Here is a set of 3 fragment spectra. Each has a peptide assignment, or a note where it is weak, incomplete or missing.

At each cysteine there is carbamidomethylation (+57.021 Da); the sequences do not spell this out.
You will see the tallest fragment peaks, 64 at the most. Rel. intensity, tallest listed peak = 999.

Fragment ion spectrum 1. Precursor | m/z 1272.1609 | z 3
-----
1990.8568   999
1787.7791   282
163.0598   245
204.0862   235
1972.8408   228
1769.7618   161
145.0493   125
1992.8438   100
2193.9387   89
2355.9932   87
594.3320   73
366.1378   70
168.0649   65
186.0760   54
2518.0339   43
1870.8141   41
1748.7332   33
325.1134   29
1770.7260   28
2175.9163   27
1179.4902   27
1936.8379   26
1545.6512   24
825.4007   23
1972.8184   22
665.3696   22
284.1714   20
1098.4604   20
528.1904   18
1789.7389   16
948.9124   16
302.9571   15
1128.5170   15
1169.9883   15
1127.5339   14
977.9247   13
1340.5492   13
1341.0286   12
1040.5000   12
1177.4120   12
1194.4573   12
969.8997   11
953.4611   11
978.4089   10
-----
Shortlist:
  EICSGN[Glycan:HexNAc2Hex10]SSQCAPNVHK	0.90
Mods: an N-glycan of composition HexNAc2Hex10 on N6
Elemental formula: C146H240N26O87S2
Share of listed intensity explained: 64%
Fragment ions:
m/z 168.06: ox HexNAc-2H2O
m/z 186.08: ox HexNAc-H2O
m/z 204.09: ox HexNAc
m/z 284.17: y2+
m/z 366.14: ox HexHexNAc
m/z 528.19: ox Hex2HexNAc
m/z 594.33: y5+
m/z 665.37: y6+
m/z 825.40: y7+
m/z 953.46: y8+
m/z 1040.50: y9+
m/z 1127.53: y10+
m/z 1177.41: b11-NH3+
m/z 1194.46: b11+
m/z 1340.55: Y5++
m/z 1545.65: y14+
m/z 1787.78: Y0+
m/z 1990.86: Y1+
m/z 2193.94: Y2+
m/z 2355.99: Y3+
m/z 2518.03: Y4+

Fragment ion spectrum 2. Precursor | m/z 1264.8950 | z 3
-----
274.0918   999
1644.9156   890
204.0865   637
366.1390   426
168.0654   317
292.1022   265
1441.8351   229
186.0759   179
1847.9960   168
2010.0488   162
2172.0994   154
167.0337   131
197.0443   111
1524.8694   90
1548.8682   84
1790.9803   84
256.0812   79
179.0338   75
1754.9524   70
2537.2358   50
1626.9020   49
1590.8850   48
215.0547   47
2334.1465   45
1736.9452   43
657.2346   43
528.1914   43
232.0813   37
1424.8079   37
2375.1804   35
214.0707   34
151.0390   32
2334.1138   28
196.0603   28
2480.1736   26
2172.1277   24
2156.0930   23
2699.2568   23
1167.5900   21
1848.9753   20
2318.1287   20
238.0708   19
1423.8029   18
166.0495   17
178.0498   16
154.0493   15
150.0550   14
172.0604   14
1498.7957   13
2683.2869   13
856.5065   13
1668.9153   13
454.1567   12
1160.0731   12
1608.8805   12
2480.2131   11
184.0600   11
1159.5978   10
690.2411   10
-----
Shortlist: no confident match

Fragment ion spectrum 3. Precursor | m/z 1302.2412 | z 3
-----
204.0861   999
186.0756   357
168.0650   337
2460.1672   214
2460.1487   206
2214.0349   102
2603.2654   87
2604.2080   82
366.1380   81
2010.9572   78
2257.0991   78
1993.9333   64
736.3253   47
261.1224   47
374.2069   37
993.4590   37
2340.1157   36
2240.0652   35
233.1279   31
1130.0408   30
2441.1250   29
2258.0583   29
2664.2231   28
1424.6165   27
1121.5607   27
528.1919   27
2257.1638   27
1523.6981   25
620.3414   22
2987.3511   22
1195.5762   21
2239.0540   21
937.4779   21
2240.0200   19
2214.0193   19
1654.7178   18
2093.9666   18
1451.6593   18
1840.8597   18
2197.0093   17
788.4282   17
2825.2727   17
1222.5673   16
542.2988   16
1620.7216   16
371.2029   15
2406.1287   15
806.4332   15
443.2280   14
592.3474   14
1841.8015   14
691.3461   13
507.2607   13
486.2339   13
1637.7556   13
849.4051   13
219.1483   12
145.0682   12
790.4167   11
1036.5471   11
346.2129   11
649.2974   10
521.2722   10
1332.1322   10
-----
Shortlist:
  VFPYISVMVNNGSLSYDHSK plus an N-glycan near 1648 Da; its composition is open	0.90
Fragment ions:
m/z 168.07: ox HexNAc-2H2O
m/z 186.08: ox HexNAc-H2O
m/z 204.09: ox HexNAc
m/z 219.15: a2+
m/z 233.13: int PY-CO
m/z 261.12: int PY
m/z 366.14: ox HexHexNAc
m/z 371.20: y3+
m/z 374.21: int PYI
m/z 486.23: y4+
m/z 507.26: b4+
m/z 521.27: int FPYI
m/z 528.19: ox Hex2HexNAc
m/z 592.35: a5+
m/z 620.34: b5+
m/z 649.30: y5+
m/z 691.35: int PYISVM
m/z 736.33: y6+
m/z 788.43: b7-H2O+
m/z 806.43: b7+
m/z 849.41: y7+
m/z 937.48: b8+
m/z 993.46: y9+
m/z 1036.55: b9+
m/z 1332.13: Y2++
m/z 1451.66: y13+
m/z 1620.72: y15-NH3+
m/z 1637.76: y15+
m/z 1993.93: y18-NH3+
m/z 2010.96: y18+
m/z 2093.97: b19-NH3+
m/z 2257.10: Y0+
m/z 2460.17: Y1+
m/z 2825.27: Y3+
m/z 2987.35: Y4+

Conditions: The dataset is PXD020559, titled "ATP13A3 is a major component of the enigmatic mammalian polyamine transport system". Sampled organism(s): Cricetulus griseus. The digesting enzyme was trypsin. Mass spectrometer used: Q Exactive HF. Processing: isotope clusters collapsed and converted to charge 1; other peaks left as measured.